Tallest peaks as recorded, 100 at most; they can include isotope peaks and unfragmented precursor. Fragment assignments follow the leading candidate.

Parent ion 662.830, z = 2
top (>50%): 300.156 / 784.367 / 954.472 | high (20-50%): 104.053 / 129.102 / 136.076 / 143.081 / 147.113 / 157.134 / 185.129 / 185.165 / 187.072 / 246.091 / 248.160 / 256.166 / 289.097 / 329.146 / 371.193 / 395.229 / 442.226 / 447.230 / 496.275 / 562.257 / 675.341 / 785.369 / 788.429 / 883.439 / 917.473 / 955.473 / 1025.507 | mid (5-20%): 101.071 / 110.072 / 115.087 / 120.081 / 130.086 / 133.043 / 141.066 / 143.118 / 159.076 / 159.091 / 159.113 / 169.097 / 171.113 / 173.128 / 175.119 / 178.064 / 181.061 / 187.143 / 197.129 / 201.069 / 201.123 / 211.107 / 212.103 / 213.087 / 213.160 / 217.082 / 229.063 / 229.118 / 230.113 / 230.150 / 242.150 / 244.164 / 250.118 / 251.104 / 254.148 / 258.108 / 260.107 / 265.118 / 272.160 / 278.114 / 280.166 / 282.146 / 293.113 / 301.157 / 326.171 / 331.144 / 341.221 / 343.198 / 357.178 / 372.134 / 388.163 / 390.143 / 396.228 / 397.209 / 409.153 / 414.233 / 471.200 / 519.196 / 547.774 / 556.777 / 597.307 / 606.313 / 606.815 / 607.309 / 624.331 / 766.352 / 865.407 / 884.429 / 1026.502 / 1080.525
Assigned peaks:
y1 +K: 147.113
y2 +T: 248.160
y3 +F: 395.229
y4 +T: 496.275
y5 +Q: 624.331
y6 +C[+57.0215]: 784.367
y7 +V: 883.439
y8 +A: 954.472
y9 +A: 1025.507
b2 +AD: 187.072
b3 +I: 300.156
b4 +A: 371.193
b5 +A: 442.226
y1-H2O: 129.102
y1-NH3: 130.086
y2-H2O: 230.150
y6-H2O: 766.352
b3-H2O: 282.146
a2: 159.076
a3: 272.160
a4: 343.198
a5: 414.233
internal-AAV: 242.150
internal-IAA: 256.166
internal-AVC[+57.0215]: 331.144
internal-C[+57.0215]QT-H2O: 372.134
internal-VC[+57.0215]Q: 388.163
internal-C[+57.0215]QT: 390.143
imm. Q: 101.071
imm. F: 120.081
imm. C(cam): 133.043
b3 isotope: 301.157
y3 isotope: 396.228
y6 isotope: 785.369
y8 isotope: 955.473
y9 isotope: 1026.502
Candidate: ADIAAVC[+57.0215]QTFTK
Conf.: high
Could also be: none found
Modified residues: carbamidomethylation on C7; Explained intensity: 50%; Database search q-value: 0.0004; Observed mass: 1323.645 Da; Specificity: one end was not made by the enzyme

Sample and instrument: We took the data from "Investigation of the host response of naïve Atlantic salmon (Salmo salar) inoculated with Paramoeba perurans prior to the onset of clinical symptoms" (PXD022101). Source organism: Salmo salar. Experimental condition: material: blood serum. The protein sample was treated with trypsin for digestion. MS/MS on Q Exactive, fragmentation by HCD.